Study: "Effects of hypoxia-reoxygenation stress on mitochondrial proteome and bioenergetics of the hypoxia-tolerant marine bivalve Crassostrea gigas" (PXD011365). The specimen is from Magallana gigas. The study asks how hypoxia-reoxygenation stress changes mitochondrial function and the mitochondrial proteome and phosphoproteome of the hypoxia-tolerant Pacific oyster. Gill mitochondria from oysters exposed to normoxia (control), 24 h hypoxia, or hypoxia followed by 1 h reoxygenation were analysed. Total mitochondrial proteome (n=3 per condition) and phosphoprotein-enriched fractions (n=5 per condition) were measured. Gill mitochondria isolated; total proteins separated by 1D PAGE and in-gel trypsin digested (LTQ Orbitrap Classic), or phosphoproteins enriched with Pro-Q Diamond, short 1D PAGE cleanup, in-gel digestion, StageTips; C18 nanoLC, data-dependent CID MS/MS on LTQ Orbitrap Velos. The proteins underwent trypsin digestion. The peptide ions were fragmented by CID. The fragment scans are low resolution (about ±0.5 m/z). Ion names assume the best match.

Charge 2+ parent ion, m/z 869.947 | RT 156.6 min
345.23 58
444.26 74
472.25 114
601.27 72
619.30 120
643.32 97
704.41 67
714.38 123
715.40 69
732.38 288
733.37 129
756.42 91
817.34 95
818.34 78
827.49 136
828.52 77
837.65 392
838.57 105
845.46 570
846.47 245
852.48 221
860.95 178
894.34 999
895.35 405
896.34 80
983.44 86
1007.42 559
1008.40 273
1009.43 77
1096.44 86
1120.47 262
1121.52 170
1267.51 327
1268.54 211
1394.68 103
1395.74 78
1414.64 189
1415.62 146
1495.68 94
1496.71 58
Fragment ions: 444.26: a5+, 472.25: b5+, 601.27: b6-H2O+, 619.30: b6+, 704.41: a7+, 714.38: b7-H2O+, 715.40: b7-H2O+ isotope, 732.38: b7+, 733.37: b7+ isotope, 827.49: b8-H2O+, 828.52: b8-H2O+ isotope, 845.46: b8+, 846.47: b8+ isotope, 860.95: parent-H2O++, 894.34: y7+, 895.35: y7+ isotope, 1007.42: y8+, 1008.40: y8+ isotope, 1120.47: y9+, 1121.52: y9+ isotope, 1267.51: y10+, 1268.54: y10+ isotope, 1414.64: y11+, 1415.62: y11+ isotope
Candidate sequences:
  GPGLFFILPC(+57.02)IDDFK | strong
Share of listed intensity explained: 76%; Backbone bonds with an ion: 5 of 14; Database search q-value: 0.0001; Neutral mass: 1737.879 Da